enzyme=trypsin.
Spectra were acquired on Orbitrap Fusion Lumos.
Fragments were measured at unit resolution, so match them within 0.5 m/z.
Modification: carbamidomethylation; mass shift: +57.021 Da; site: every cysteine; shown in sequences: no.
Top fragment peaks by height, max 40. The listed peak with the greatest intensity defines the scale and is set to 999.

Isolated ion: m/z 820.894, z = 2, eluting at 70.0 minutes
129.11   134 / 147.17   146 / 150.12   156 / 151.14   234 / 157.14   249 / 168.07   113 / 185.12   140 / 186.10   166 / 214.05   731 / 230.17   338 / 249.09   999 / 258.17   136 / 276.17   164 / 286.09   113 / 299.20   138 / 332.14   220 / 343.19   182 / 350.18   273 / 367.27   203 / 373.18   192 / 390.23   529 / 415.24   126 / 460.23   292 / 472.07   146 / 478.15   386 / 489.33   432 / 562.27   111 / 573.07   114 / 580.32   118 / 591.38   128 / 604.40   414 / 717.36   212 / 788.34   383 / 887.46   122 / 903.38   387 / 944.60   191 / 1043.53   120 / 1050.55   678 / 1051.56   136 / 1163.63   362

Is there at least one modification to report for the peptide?
Yes, it is modified: oxidation on M2.

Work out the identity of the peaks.
147.17 y1
276.17 y2
390.23 y3
489.33 y4
604.40 y5
717.36 y6
788.34 y7
903.38 y8
1050.55 y9
1163.63 y10
249.09 b2
350.18 b3
478.15 b4
591.38 b5
129.11 y1-H2O
258.17 y2-H2O
373.18 y3-NH3
332.14 b3-H2O
460.23 b4-H2O
1051.56 y9 13C

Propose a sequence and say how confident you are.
{"TM(ox)TQIFDALDVNEK": 0.99}

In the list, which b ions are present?
b2, b3, b4 and b5.

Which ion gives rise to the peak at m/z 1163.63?
The peak at m/z 1163.63 belongs to y10, i.e. the last 10 residues (IFDALDVNEK), charge 1+.

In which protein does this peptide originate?
N-acetyltransferase domain-containing protein (SPN3US_0191, G5DET4), residues 95 to 108.